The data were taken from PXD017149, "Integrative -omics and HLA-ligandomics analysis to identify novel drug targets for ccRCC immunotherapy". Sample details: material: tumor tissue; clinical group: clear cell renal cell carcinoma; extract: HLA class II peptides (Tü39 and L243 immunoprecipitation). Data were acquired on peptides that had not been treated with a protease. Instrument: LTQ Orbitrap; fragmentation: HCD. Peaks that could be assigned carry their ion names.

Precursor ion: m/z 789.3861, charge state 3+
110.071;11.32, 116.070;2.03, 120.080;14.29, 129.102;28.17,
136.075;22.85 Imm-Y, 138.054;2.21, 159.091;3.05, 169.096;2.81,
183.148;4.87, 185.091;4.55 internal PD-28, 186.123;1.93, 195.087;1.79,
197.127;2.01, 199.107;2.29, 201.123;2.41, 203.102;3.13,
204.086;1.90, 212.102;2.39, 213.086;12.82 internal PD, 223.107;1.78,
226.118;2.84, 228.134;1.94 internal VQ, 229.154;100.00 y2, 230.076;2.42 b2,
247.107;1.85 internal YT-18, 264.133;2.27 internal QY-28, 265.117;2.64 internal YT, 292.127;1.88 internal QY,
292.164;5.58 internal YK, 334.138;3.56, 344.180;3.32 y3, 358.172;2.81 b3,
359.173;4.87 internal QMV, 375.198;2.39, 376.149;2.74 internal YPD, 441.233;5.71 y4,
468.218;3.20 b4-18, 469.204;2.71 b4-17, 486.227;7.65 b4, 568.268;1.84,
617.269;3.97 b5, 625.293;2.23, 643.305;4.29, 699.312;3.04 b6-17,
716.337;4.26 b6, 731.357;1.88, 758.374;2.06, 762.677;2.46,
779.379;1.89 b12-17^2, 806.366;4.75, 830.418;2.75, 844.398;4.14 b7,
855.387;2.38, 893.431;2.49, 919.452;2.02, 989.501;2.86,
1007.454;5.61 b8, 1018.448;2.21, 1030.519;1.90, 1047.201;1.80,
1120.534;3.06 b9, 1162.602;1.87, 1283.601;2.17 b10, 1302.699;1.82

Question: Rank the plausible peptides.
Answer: {"NDKQMVQYIYKYTSYPDPI": "confident"}

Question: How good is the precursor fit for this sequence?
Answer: Calculated m/z: 789.3840; error: +2.7 ppm.

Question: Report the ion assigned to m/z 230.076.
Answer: At m/z 230.076: b2, corresponding to the first 2 residues (ND), charge 1+.